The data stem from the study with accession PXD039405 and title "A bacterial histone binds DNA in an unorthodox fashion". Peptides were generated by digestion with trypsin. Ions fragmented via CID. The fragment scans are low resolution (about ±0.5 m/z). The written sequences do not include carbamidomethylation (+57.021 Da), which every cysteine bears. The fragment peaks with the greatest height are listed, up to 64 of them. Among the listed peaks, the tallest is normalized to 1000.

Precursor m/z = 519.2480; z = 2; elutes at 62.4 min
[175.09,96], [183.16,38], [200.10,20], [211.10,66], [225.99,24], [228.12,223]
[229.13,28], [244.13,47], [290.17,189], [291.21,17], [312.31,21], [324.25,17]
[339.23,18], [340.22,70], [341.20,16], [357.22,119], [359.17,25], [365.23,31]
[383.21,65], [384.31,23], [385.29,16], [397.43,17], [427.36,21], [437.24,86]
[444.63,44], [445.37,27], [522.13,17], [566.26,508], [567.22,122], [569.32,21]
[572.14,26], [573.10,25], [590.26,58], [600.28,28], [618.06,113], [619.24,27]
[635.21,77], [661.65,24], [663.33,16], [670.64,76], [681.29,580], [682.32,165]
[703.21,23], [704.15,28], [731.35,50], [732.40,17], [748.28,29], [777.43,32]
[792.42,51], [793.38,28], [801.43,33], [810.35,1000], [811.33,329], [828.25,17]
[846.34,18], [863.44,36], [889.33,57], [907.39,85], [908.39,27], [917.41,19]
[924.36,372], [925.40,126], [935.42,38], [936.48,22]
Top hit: INEDYIDR, probability 0.99
Modifications: none
Formula: C44H68N12O17
Calculated monoisotopic mass: 1036.4825 Da
Precursor error: -1.1 ppm
Intensity explained: 77%
Cleavages seen: 7 of 7
From protein: ABC transporter substrate-binding protein (B9G79_02405, A0A1Z3N540)
Residues: 86-93
Residues the ladder does not order: none
Peaks accounted for: 175.09 -> y(1); 290.17 -> y(2); 566.26 -> y(4); 681.29 -> y(5); 810.35 -> y(6); 924.36 -> y(7); 228.12 -> b(2); 357.22 -> b(3); 635.21 -> b(5); 748.28 -> b(6); 863.44 -> b(7); 663.33 -> y(5)-H2O; 792.42 -> y(6)-H2O; 907.39 -> y(7)-NH3; 211.10 -> b(2)-NH3; 340.22 -> b(3)-NH3; 731.35 -> b(6)-NH3; 846.34 -> b(7)-NH3; 200.10 -> a(2); 567.22 -> y(4) iso1; 682.32 -> y(5) iso1; 732.40 -> b(6)-NH3 iso1; 811.33 -> y(6) iso1; 908.39 -> y(7)-NH3 iso1; 925.40 -> y(7) iso1